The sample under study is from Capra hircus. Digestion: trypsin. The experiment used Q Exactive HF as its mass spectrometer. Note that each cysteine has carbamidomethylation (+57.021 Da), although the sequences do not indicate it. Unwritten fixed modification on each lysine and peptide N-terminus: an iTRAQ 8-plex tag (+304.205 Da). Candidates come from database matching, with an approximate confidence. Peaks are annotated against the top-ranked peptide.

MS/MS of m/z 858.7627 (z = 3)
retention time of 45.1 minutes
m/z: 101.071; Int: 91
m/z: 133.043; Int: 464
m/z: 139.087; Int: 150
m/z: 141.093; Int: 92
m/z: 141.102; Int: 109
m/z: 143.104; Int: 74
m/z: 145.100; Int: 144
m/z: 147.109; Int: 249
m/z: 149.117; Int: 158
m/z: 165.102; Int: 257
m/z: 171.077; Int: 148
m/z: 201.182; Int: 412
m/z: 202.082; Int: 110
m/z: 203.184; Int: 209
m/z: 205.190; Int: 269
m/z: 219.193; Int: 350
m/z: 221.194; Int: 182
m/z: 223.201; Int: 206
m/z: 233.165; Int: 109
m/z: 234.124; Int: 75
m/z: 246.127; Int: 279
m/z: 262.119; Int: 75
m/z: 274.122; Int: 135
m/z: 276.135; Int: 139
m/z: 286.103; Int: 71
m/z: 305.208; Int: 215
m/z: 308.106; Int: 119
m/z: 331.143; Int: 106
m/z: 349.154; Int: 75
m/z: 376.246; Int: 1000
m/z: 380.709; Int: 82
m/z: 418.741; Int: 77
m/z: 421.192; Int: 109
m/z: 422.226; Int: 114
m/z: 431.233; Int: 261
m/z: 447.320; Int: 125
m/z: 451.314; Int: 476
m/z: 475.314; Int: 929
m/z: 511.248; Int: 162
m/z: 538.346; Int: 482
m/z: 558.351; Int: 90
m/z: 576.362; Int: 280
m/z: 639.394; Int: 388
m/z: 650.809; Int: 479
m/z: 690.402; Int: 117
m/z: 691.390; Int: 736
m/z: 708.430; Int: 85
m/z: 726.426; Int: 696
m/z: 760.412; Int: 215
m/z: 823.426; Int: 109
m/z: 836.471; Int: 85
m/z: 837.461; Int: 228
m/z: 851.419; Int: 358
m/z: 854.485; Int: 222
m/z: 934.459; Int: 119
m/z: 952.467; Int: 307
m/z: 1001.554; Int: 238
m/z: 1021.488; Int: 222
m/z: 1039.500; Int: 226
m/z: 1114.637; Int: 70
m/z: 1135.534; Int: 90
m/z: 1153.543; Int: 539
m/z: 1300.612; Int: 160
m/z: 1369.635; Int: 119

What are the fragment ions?
y1 451.314
y2 538.346
y3 639.394
y4 726.426
y5 854.485
y6 1001.554
y7 1114.637
b1 376.246
b2 475.314
b3 576.362
b4 691.390
b5 851.419
b6 952.467
b7 1039.500
b8 1153.543
b9 1300.612
y5-H2O 836.471
y5-NH3 837.461
y5-H2O^2+ 418.741
b3-H2O 558.351
b6-H2O 934.459
b7-H2O 1021.488
b8-H2O 1135.534
a2 447.320
a5 823.426
internal SN 202.082
internal NF-CO 234.124
internal CL-CO 246.127
internal NF 262.119
internal CL 274.122
internal FQ 276.135
internal FC 308.106
imm Q 101.071
imm C(cam) 133.043
cleaved tag 305.208

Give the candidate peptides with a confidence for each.
#1 AVTDCTSNFCLFQSTSK (0.99)

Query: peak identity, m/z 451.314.
m/z 451.314 represents y1, namely the last residue (K), charge 1+.

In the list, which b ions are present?
b1, b2, b3, b4, b5, b6, b7, b8 and b9.